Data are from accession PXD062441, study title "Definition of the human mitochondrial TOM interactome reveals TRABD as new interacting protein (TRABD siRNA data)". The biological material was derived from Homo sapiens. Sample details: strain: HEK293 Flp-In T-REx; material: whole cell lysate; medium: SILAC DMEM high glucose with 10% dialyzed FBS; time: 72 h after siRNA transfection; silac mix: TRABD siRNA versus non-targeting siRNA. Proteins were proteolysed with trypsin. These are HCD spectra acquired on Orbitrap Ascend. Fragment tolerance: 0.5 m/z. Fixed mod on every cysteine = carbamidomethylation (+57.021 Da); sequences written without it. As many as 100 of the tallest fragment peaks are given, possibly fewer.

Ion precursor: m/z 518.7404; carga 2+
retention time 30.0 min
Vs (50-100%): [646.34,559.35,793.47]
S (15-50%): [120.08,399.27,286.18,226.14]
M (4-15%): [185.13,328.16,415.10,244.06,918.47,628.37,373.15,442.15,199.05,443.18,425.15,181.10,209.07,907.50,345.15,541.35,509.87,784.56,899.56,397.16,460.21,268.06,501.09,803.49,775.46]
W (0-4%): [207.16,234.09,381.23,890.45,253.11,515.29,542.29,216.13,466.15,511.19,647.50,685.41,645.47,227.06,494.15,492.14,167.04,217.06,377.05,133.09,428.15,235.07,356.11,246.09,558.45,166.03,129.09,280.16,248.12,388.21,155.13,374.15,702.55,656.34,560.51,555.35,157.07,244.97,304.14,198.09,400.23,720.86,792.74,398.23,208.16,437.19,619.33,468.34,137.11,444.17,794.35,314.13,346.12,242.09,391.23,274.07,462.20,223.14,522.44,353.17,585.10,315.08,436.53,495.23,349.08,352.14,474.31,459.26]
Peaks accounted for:
ion	m/z
imm F	120.08
y1	185.13
a2	216.13
b2-H2O	226.14
b2	244.06
y2	286.18
b3-H2O	373.15
y3-H2O	381.23
y3	399.27
y3 isotope	400.23
b4-H2O	460.21
y4-H2O	541.35
y4	559.35
y4 isotope	560.51
y5-H2O	628.37
y5	646.34
y5 isotope	647.50
y6-H2O	775.46
y6	793.47
y6 isotope	794.35
y7-NH3	890.45
y7	907.50
Proposed peptide: ENFSCLTR[+10.0083] (prob. 0.99)
Elemental formula: C36[13C]6H67N9[15N]4O15S
Theoretical neutral mass: 1035.4683 Da
Mass error: -2.0 ppm
Explained intensity: 63%
Bond coverage: 7 of 7
Source protein: Malate dehydrogenase, cytoplasmic (MDH1, P40925)
Organism: Homo sapiens
Residues whose order the peaks leave open: none